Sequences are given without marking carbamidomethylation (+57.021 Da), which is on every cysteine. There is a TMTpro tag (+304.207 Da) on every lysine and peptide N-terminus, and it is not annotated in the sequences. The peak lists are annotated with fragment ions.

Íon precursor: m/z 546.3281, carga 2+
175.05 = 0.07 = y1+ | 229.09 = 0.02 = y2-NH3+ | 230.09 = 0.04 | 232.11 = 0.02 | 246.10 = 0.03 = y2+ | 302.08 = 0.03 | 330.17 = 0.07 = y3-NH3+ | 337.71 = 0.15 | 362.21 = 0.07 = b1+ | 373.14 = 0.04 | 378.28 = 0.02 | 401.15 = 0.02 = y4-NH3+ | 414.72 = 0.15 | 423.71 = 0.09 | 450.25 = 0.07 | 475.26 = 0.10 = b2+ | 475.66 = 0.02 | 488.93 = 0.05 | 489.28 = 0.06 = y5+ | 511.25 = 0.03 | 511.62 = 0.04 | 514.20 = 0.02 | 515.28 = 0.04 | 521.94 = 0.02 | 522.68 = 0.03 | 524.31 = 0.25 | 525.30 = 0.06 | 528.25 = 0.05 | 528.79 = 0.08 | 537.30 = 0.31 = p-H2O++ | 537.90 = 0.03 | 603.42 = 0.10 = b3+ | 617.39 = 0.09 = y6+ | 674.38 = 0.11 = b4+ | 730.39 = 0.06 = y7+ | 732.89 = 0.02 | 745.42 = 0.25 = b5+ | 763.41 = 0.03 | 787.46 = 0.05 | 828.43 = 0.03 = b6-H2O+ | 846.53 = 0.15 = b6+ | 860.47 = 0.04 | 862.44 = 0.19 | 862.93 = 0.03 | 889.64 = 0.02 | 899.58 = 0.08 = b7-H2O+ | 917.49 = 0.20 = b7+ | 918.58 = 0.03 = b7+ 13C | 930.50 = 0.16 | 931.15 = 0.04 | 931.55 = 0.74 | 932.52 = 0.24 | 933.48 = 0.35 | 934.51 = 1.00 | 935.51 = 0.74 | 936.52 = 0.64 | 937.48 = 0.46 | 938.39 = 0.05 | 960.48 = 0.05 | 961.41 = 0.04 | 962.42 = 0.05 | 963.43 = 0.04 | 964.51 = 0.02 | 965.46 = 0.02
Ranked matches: {"GIQAATAR": "99%"}
Modified residues: only the fixed ones
Mass error: -0.3 ppm
Bonds covered: 7 of 7
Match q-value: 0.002
Source protein: DNA gyrase subunit B (gyrB, A0A291QCA5)
Location: 424-431
Organism: Streptomyces formicae
Observed mass: 1090.642 Da
Order not shown by the fragments: none

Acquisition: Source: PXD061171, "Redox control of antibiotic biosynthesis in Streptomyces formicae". The sample derives from Streptomyces formicae. Conditions of this sample: material: whole-cell biomass; medium: SFM agar; time: 5 days growth. Protease for the digest: trypsin. Spectra were recorded on Orbitrap Eclipse using CID fragmentation. MS2 resolution: low (0.5 m/z tolerance).